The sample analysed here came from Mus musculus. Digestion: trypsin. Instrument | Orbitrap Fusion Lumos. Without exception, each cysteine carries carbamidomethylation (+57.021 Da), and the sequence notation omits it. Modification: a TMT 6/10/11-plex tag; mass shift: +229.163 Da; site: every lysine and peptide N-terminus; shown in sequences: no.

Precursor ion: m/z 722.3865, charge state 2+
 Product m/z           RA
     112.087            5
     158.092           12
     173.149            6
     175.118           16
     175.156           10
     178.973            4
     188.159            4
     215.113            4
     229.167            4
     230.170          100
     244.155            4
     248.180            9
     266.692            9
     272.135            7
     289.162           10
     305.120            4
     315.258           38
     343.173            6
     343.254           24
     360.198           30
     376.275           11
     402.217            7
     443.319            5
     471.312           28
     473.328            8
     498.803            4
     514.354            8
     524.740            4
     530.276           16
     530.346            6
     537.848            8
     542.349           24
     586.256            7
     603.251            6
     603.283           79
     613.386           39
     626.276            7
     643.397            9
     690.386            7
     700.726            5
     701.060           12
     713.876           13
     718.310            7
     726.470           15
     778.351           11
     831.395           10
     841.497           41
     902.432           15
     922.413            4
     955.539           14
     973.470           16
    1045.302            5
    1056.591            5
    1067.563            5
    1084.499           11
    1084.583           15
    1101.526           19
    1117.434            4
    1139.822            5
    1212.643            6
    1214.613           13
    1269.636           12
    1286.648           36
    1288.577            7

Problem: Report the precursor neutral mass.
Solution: Neutral mass = 2 × (m/z − 1.00728) = 1442.758 Da.

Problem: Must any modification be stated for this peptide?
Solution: No, there is none to report.

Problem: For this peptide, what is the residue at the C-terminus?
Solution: The residue is arginine (R).

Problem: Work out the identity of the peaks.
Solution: 112.087 imm. R-NH3 | 158.092 y(1)-NH3 | 175.118 y(1) | 215.113 y(2)-NH3 | 230.170 intact tag | 272.135 y(3)-NH3 | 289.162 y(3) | 315.258 a(1) | 343.173 y(4)-NH3 | 343.254 b(1) | 360.198 y(4) | 443.319 a(2) | 471.312 b(2) | 514.354 a(3) | 542.349 b(3) | 586.256 y(6)-NH3 | 603.283 y(6) | 613.386 b(4) | 713.876 parent-NH3^2+ | 718.310 y(7) | 726.470 b(5) | 831.395 y(8) | 841.497 b(6) | 902.432 y(9) | 955.539 b(7) | 973.470 y(10) | 1056.591 a(8) | 1067.563 b(8)-NH3 | 1084.499 y(11)-NH3 | 1084.583 b(8) | 1101.526 y(11) | 1212.643 b(10)

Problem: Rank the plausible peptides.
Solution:
  LQAALDNEAGGR (prob. 90%)